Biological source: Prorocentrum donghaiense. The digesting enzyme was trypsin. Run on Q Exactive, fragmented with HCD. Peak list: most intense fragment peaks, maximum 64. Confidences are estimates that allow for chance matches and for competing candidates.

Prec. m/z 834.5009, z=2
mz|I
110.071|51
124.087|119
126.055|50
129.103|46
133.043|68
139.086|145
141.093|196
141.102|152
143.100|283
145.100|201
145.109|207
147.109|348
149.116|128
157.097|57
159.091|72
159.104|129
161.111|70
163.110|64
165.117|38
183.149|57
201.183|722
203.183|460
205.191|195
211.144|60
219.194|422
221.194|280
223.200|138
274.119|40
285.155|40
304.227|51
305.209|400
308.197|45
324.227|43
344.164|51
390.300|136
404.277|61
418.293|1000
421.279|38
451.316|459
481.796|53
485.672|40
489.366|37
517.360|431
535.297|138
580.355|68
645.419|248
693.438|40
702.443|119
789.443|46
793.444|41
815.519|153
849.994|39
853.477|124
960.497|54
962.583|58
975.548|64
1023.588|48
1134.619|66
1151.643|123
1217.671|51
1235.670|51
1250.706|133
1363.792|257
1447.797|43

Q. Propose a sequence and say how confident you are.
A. [+304.2054]-LVQGLC[+57.0215]LEK[+304.2054] (99%)

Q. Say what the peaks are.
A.
  133.043 imm(C(cam))
  285.155 int. VQG
  305.209 tag ion
  390.300 a1
  418.293 b1
  451.316 y1
  489.366 a2
  517.360 b2
  580.355 y2
  645.419 b3
  693.438 y3
  702.443 b4
  815.519 b5
  853.477 y4
  975.548 b6
  1023.588 y6
  1134.619 y7-NH3
  1151.643 y7
  1217.671 b8
  1250.706 y8